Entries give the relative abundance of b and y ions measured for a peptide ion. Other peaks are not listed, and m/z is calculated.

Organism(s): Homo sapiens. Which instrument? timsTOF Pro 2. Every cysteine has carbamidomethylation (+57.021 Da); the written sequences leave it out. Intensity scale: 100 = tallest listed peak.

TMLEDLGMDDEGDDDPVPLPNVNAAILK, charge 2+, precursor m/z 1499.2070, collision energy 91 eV
1848.715 : 31 b17+
1749.647 : 29 b16+
1747.922 : 8 y17+
1690.901 : 43 y16+
1652.594 : 77 b15+
1575.874 : 18 y15+
1537.567 : 16 b14+
1460.847 : 15 y14+
1345.820 : 25 y13+
1250.492 : 18 b11+
1248.767 : 16 y12+
1149.699 : 85 y11+
1121.449 : 8 b10+
1052.646 : 49 y10+
1006.422 : 27 b9+
939.562 : 100 y9+
891.395 : 36 b8+
842.509 : 42 y8+
760.355 : 58 b7+
728.466 : 7 y7+
703.333 : 48 b6+
629.398 : 90 y6+
590.249 : 70 b5+
515.355 : 45 y5+
475.222 : 61 b4+
444.318 : 81 y4+
373.281 : 70 y3+
346.180 : 14 b3+
260.197 : 62 y2+
233.095 : 55 b2+

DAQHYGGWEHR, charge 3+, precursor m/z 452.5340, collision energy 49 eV
1041.465 : 15 y8+
915.374 : 10 b8+
904.406 : 47 y7+
741.343 : 59 y6+
729.295 : 42 b7+
684.321 : 17 y5+
672.274 : 11 b6+
627.300 : 29 y4+
615.252 : 23 b5+
585.265 : 13 y9++
452.189 : 18 b4+
441.220 : 33 y3+
315.130 : 22 b3+
312.178 : 100 y2+
221.114 : 31 y3++
187.071 : 26 b2+
175.119 : 30 y1+

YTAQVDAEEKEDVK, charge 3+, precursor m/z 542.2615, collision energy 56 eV
1161.563 : 37 y10+
1062.495 : 82 y9+
947.468 : 65 y8+
876.431 : 53 y7+
747.388 : 36 y6+
678.309 : 27 b6+
618.346 : 100 y5+
581.285 : 66 y10++
568.267 : 50 b10++
531.751 : 31 y9++
490.251 : 55 y4+
474.238 : 54 y8++
464.214 : 52 b4+
374.198 : 7 y6++
361.208 : 34 y3+
265.118 : 45 b2+
246.181 : 79 y2+

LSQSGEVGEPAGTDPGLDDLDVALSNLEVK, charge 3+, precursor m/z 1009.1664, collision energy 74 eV
1825.809 : 6 b19+
1812.923 : 13 y17+
1697.896 : 25 y16+
1600.843 : 13 y15+
1595.755 : 7 b17+
1543.821 : 33 y14+
1482.671 : 7 b16+
1430.737 : 35 y13+
1328.596 : 34 b14+
1315.710 : 24 y12+
1213.570 : 13 b13+
1212.611 : 27 y24++
1200.683 : 23 y11+
1163.076 : 40 y23++
1134.566 : 15 y22++
1087.599 : 43 y10+
1070.044 : 50 y21++
1055.500 : 76 b11+
984.463 : 7 b10+
972.572 : 41 y9+
906.965 : 86 y17++
887.411 : 64 b9+
873.504 : 98 y8+
849.451 : 43 y16++
802.467 : 62 y7+
758.368 : 39 b8+
701.346 : 89 b7+
689.383 : 100 y6+
602.351 : 43 y5+
602.278 : 17 b6+
488.308 : 64 y4+
473.235 : 42 b5+
437.256 : 30 y8++
416.214 : 46 b4+
375.224 : 24 y3+
329.182 : 15 b3+
246.181 : 73 y2+
201.123 : 36 b2+

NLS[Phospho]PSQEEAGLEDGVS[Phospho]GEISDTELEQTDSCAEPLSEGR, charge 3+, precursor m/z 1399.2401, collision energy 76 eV
1984.793 : 10 y36++
1921.844 : 11 y17+
1901.294 : 14 y35++
1691.754 : 7 y15+
1680.701 : 13 y31++
1616.180 : 5 y30++
1606.663 : 6 b15+
1580.661 : 9 y29++
1578.670 : 8 y14+
1552.150 : 5 y28++
1507.595 : 5 b14+
1495.608 : 10 y27++
1450.573 : 2 b13+
1449.627 : 12 y13+
1431.087 : 15 y26++
1373.573 : 14 y25++
1345.063 : 13 y24++
1335.546 : 10 b12+
1321.569 : 15 y12+
1295.529 : 11 y23++
1220.521 : 13 y11+
1212.029 : 13 y22++
1206.504 : 11 b11+
1105.494 : 10 y10+
1093.420 : 8 b10+
1036.398 : 11 b9+
1018.939 : 9 y18++
1018.462 : 5 y9+
965.361 : 8 b8+
910.902 : 9 y16++
858.432 : 21 y8+
846.381 : 10 y15++
836.319 : 10 b7+
789.839 : 11 y14++
787.394 : 28 y7+
725.317 : 11 y13++
707.276 : 13 b6+
658.352 : 100 y6+
579.217 : 15 b5+
561.299 : 14 y5+
448.215 : 19 y4+
395.133 : 16 b3+
361.183 : 19 y3+
232.140 : 27 y2+
228.134 : 22 b2+

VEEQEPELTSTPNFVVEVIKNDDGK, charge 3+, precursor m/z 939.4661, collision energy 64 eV
1674.870 : 47 y15+
1573.822 : 20 y14+
1454.665 : 18 b13+
1230.119 : 41 y22++
1215.658 : 17 y11+
1192.105 : 21 b21++
1166.089 : 39 y21++
1116.589 : 59 y10+
1101.568 : 100 y20++
1055.489 : 30 b9+
1053.042 : 70 y19++
1017.521 : 10 y9+
954.441 : 55 b8+
931.978 : 41 y17++
888.479 : 80 y8+
881.455 : 57 y16++
841.357 : 23 b7+
837.938 : 69 y15++
789.410 : 55 y7+
787.415 : 33 y14++
676.326 : 66 y6+
615.262 : 70 b5+
548.231 : 82 y5+
486.219 : 64 b4+
434.188 : 40 y4+
358.161 : 44 b3+
229.118 : 44 b2+

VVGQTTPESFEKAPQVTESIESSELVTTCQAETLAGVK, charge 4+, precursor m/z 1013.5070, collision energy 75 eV
1928.960 : 12 b18+
1471.743 : 36 b14+
1374.690 : 45 b13+
1374.684 : 7 y26++
1278.636 : 33 y12+
1177.588 : 35 y11+
1129.563 : 50 b21++
1076.541 : 31 y10+
1008.500 : 36 b19++
916.510 : 41 y9+
900.462 : 61 b17++
788.451 : 81 y8+
717.414 : 55 y7+
588.372 : 51 y6+
586.320 : 25 b6+
538.774 : 35 y10++
487.324 : 41 y5+
485.272 : 40 b5+
384.224 : 47 b4+
374.240 : 100 y4+
303.203 : 51 y3+

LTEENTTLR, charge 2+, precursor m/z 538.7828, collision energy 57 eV
963.474 : 23 y8+
862.427 : 73 y7+
733.384 : 85 y6+
688.315 : 48 b6+
604.341 : 92 y5+
490.298 : 51 y4+
389.251 : 100 y3+
344.182 : 79 b3+
288.203 : 53 y2+
175.119 : 52 y1+

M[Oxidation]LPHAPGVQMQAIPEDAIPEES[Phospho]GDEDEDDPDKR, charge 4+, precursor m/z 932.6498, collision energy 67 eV
1812.644 : 9 y15+
1586.549 : 8 y13+
1457.506 : 6 y12+
1390.697 : 39 b13+
1290.508 : 10 y11+
1277.613 : 10 b12+
1261.508 : 12 y22++
1233.487 : 6 y10+
1206.576 : 10 b11+
1169.448 : 14 y20++
1136.043 : 14 b21++
1120.921 : 11 y19++
1118.460 : 19 y9+
1078.517 : 16 b10+
989.417 : 12 y8+
963.368 : 21 y16++
958.474 : 10 b18++
947.477 : 27 b9+
906.826 : 19 y15++
901.932 : 18 b17++
874.390 : 19 y7+
858.299 : 11 y14++
819.418 : 22 b8+
745.348 : 26 y6+
744.379 : 8 b14++
720.350 : 25 b7+
695.852 : 16 b13++
645.758 : 21 y11++
639.310 : 27 b12++
630.321 : 16 y5+
603.792 : 50 b11++
566.276 : 34 b5+
539.762 : 15 b10++
515.294 : 100 y4+
495.238 : 12 b4+
474.242 : 27 b9++
418.241 : 10 y3+
410.213 : 25 b8++
358.180 : 17 b3+
303.214 : 66 y2+
258.150 : 23 y4++
175.119 : 16 y1+